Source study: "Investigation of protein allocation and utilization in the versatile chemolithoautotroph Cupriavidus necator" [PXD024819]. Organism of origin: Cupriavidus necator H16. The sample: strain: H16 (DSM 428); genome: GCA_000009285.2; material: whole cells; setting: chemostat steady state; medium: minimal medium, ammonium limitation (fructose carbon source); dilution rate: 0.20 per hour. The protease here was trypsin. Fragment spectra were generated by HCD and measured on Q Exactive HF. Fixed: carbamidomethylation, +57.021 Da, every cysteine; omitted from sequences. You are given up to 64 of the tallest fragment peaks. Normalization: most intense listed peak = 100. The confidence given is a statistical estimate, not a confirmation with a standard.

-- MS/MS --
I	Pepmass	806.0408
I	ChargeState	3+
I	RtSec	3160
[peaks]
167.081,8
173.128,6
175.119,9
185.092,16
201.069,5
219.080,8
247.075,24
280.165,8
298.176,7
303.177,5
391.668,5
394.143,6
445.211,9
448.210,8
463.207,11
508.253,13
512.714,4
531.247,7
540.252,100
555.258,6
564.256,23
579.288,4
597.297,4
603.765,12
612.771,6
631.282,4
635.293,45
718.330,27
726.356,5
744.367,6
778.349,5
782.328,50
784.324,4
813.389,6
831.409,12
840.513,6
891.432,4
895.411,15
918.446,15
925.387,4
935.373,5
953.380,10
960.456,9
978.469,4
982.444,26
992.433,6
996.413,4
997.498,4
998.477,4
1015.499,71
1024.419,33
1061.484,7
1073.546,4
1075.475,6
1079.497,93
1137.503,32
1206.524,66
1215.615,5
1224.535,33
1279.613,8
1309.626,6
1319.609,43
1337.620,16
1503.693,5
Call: MDFSFTSHAISIPSIM[Oxidation]ATCQR
How sure: near certain, 99%
Precursor mass error: -0.6 ppm; Matched intensity: 90%; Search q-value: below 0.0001; Source protein: Hydrogenase maturation protease (hoxW, Q79IP0); Protein positions: 97-117; Stretches of unproven order: M1-D2, S4-H8
Fragment matches:
167.081  PS-H2O internal
175.119  y1
185.092  PS internal
219.080  a2
247.075  b2
280.165  SIP-H2O internal
298.176  SIP internal
303.177  y2
391.668  y6^2
394.143  b3
445.211  PSIM[Oxidation] internal
448.210  y7^2
463.207  y3
508.253  y9-CH4SO^2
512.714  b9^2
531.247  y9-H2O^2
540.252  y9^2
564.256  y4
603.765  b11-H2O^2
612.771  b11^2
635.293  y5
718.330  y6-CH4SO
782.328  y6
831.409  y7-CH4SO
895.411  y7
918.446  y8-CH4SO
925.387  a8
935.373  b8-H2O
953.380  b8
982.444  y8
1015.499  y9-CH4SO
1024.419  b9
1061.484  y9-H2O
1079.497  y9
1137.503  b10
1206.524  b11-H2O
1215.615  y11-CH4SO
1224.535  b11
1279.613  y11
1309.626  a12
1319.609  b12-H2O
1337.620  b12
1503.693  b14-H2O